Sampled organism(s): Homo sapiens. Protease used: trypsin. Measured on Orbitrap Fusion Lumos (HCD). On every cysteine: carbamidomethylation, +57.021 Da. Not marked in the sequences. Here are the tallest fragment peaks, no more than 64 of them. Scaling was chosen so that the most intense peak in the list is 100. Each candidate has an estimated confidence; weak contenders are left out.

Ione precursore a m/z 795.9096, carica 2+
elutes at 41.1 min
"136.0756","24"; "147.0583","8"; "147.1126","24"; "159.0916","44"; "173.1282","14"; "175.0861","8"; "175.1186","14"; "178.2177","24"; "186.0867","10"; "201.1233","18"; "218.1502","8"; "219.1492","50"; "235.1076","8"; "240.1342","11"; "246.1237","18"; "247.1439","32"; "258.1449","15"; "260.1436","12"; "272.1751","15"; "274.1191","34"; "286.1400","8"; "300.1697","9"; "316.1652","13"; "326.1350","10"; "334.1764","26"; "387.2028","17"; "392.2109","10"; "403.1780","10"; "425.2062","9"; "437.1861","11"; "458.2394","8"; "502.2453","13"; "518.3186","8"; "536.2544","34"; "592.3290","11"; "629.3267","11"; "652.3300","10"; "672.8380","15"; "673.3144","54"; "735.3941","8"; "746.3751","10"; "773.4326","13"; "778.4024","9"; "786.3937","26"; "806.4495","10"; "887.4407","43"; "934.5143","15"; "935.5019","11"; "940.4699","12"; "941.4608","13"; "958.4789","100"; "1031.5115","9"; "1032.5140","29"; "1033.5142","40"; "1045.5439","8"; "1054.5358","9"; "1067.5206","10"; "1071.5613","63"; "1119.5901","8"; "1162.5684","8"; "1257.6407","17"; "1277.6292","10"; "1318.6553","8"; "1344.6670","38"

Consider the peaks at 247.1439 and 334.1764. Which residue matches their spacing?
Taking the difference yields 87.0325, in agreement with serine (S), residue mass 87.0320.

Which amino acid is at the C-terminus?
The residue is lysine (K).

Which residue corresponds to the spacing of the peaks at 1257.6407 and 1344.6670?
Between the peaks lies a gap of 87.0263, matching serine (S), for which the residue mass is 87.0320.

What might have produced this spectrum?
VFSWLATLHGSNMK
Match confidence: near certain, 99%

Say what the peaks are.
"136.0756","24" [none]; "147.0583","8" [none]; "147.1126","24" [y1]; "159.0916","44" [immonium W]; "173.1282","14" [none]; "175.0861","8" [none]; "175.1186","14" [none]; "178.2177","24" [none]; "186.0867","10" [none]; "201.1233","18" [none]; "218.1502","8" [none]; "219.1492","50" [a2]; "235.1076","8" [internal FS]; "240.1342","11" [none]; "246.1237","18" [internal SW-CO]; "247.1439","32" [b2]; "258.1449","15" [none]; "260.1436","12" [y2-H2O]; "272.1751","15" [internal WL-CO]; "274.1191","34" [internal SW]; "286.1400","8" [none]; "300.1697","9" [internal WL]; "316.1652","13" [b3-H2O]; "326.1350","10" [none]; "334.1764","26" [b3]; "387.2028","17" [internal SWL]; "392.2109","10" [none]; "403.1780","10" [none]; "425.2062","9" [none]; "437.1861","11" [none]; "458.2394","8" [internal SWLA]; "502.2453","13" [b4-H2O]; "518.3186","8" [none]; "536.2544","34" [y5]; "592.3290","11" [none]; "629.3267","11" [y11^2]; "652.3300","10" [none]; "672.8380","15" [y12^2]; "673.3144","54" [y6]; "735.3941","8" [none]; "746.3751","10" [y13^2]; "773.4326","13" [none]; "778.4024","9" [none]; "786.3937","26" [y7]; "806.4495","10" [none]; "887.4407","43" [y8]; "934.5143","15" [none]; "935.5019","11" [none]; "940.4699","12" [y9-H2O]; "941.4608","13" [none]; "958.4789","100" [y9]; "1031.5115","9" [none]; "1032.5140","29" [none]; "1033.5142","40" [none]; "1045.5439","8" [none]; "1054.5358","9" [y10-NH3]; "1067.5206","10" [none]; "1071.5613","63" [y10]; "1119.5901","8" [none]; "1162.5684","8" [none]; "1257.6407","17" [y11]; "1277.6292","10" [none]; "1318.6553","8" [none]; "1344.6670","38" [y12]

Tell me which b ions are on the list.
b2 and b3.

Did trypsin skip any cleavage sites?
The peptide contains none.